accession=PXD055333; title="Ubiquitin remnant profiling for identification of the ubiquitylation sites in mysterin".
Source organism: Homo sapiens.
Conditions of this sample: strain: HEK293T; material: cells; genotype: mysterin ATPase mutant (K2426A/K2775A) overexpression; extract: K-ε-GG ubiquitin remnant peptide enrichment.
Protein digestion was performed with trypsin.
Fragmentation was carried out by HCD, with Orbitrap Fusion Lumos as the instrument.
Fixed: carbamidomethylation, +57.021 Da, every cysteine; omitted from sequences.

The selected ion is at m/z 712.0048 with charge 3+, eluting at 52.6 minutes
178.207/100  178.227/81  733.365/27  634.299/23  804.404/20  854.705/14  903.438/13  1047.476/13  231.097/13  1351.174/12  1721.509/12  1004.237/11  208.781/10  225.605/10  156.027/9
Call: QLEMQK(+114.04)SQNEAVCEGLR
How sure: fairly confident
Modifications: a diglycine remnant of ubiquitin on K6; Formula: C85H144N28O32S2; Theoretical neutral mass: 2132.9943 Da; Explained intensity: 23%; From protein: Protein regulator of cytokinesis 1 (PRC1, O43663); Organism: Homo sapiens; Neutral mass: 2132.993 Da; Residues the ladder does not order: Q1-Q8, N9-E10, C13-R17
Fragment assignments: y(6) = 733.365 | y(5) = 634.299 | y(7) = 804.404 | y(9) = 1047.476